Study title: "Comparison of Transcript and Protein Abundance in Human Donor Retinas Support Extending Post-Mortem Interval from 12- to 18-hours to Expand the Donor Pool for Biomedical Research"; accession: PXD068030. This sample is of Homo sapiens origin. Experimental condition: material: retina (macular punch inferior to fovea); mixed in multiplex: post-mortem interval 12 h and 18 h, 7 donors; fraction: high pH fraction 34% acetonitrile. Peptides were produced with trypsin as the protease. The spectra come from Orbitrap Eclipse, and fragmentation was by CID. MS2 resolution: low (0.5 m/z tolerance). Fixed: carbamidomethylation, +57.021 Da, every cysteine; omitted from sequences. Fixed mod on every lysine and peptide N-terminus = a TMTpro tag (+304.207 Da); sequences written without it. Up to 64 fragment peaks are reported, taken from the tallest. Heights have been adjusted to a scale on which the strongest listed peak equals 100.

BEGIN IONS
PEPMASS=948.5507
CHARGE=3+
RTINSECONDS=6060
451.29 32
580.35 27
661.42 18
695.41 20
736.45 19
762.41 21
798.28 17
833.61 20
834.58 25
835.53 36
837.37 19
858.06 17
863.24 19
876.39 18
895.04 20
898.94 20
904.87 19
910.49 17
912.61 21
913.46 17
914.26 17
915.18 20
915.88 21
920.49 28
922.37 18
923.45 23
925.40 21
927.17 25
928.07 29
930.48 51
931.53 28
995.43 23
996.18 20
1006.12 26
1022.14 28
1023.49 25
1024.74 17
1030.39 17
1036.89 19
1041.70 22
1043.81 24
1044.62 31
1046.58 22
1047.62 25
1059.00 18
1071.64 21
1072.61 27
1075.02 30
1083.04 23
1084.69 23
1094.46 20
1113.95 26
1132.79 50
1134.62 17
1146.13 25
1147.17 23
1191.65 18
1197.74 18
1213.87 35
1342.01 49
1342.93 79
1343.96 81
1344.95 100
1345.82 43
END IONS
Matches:
- LTGWADVSGVLAELKDEK (confident, 99%)
Modified residues: only the fixed ones
Molecular formula: C110[13C]21H214N24[15N]6O38
Theoretical neutral mass: 2842.6262 Da
Mass error: +1.4 ppm
Bonds covered: 8 of 17
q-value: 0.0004
Protein match: Solute carrier family 2, facilitated glucose transporter member 4 (SLC2A4, P14672)
Location: 247-264
Measured neutral mass: 2842.630 Da
Marked peaks: {"451.29": "y1", "580.35": "y2", "695.41": "y3", "762.41": "b4", "833.61": "b5", "898.94": "y11(2+)", "930.48": "b6-H2O", "931.53": "b6-H2O iso1", "1006.12": "y13(2+)", "1041.70": "y14(2+)", "1047.62": "b7", "1075.02": "b15(2+)", "1132.79": "b16(2+)", "1134.62": "b8 or y15(2+)", "1191.65": "b9", "1213.87": "y17(2+)"}